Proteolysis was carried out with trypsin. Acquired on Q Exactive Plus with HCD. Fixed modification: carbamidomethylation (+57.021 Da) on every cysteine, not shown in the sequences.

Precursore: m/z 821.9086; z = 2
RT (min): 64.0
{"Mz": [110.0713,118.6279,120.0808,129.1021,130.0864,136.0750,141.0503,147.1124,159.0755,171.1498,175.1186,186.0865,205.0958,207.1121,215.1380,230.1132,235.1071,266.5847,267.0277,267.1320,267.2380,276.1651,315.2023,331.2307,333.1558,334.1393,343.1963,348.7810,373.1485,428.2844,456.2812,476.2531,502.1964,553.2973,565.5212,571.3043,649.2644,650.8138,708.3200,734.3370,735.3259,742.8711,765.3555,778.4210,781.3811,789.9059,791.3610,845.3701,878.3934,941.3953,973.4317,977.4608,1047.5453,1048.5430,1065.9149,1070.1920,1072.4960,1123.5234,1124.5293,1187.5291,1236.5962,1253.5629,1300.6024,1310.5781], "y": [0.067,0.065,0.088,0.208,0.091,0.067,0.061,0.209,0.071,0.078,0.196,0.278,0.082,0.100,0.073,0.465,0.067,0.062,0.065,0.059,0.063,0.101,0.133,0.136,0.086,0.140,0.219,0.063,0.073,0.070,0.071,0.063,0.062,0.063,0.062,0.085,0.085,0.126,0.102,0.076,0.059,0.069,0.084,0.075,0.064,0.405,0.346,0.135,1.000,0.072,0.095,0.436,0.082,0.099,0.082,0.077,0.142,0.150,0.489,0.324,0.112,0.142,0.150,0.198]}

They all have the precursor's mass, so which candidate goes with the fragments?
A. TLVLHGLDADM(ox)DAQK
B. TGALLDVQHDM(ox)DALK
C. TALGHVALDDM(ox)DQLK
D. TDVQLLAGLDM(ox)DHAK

TGALLDVQHDM(ox)DALK, candidate B.

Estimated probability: 99%
What each peak is: [(230.1132, "b_3"), (789.9059, "parent-CH4SO++"), (1187.5291, "y_10"), (343.1963, "b_4"), (147.1124, "y_1"), (129.1021, "y_1-H2O"), (1300.6024, "y_11"), (1072.4960, "y_9"), (331.2307, "y_3"), (845.3701, "y_7"), (315.2023, "a_4"), (650.8138, "y_11++"), (708.3200, "y_6"), (973.4317, "y_8"), (130.0864, "y_1-NH3"), (571.3043, "b_6"), (159.0755, "b_2"), (456.2812, "b_5"), (428.2844, "a_5"), (742.8711, "y_13++"), (110.0713, "immonium H"), (781.3811, "y_7-CH4SO"), (553.2973, "b_6-H2O")]